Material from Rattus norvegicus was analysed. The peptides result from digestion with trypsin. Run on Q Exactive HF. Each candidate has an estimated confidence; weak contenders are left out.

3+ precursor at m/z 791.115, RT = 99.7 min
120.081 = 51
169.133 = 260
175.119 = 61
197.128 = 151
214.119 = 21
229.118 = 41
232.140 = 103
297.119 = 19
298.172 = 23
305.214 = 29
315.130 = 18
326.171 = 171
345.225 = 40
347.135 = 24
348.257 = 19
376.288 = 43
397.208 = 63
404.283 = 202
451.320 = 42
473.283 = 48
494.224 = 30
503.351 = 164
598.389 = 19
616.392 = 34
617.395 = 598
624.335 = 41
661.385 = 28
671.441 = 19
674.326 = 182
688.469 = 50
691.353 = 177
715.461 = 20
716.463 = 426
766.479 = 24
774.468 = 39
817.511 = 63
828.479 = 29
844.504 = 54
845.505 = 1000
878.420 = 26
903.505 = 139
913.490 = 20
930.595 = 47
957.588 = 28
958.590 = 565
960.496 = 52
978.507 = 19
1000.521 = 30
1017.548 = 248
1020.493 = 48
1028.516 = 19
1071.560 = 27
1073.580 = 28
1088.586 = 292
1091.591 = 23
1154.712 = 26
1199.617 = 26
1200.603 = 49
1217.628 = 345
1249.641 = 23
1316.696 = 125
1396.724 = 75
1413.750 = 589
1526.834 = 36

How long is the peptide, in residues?
Its length is 18 residues.

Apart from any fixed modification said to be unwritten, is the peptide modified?
Yes; a TMTpro tag on the N-terminus and dioxidation on W14.

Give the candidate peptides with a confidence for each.
[TMTpro]-VVNVELPVEANLVW[Dioxidation]QLGR
ID confidence: highly likely, 90%

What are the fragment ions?
b5 (845.51), b3 (617.40), y12 (1413.75), b6 (958.59), b4 (716.46), y10 (1217.63), y9 (1088.59), int. PV-28 (169.13), y8 (1017.55), b1 (404.28), y5-17 (674.33), y5 (691.35), int. PVE (326.17), b2 (503.35), int. PV (197.13), y7 (903.51), y11 (1316.70), y2 (232.14), y12-17 (1396.72), a5 (817.51), int. PVEA (397.21), y1 (175.12), a4 (688.47), y10-17 (1200.60), y4 (473.28), a6 (930.60), a1 (376.29), int. PVEANL (624.34), int. VE (229.12), y3 (345.23), y13 (1526.83), y8-17 (1000.52), b5-17 (828.48), whole tag (305.21), y9-17 (1071.56), y10-18 (1199.62), b8 (1154.71), int. W[Dioxidation]Q (347.14), int. VN (214.12), int. EAN-18 (297.12), int. EAN (315.13)

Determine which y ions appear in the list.
y1, y2, y3, y4, y5, y7, y8, y9, y10, y11, y12 and y13.

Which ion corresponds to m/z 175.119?
m/z 175.119 is y1: the last residue (R), charge 1+.

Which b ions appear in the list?
b1, b2, b3, b4, b5, b6 and b8.

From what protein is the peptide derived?
Heat shock protein 105 kDa (Hsph1, Q66HA8), residues 592 to 609.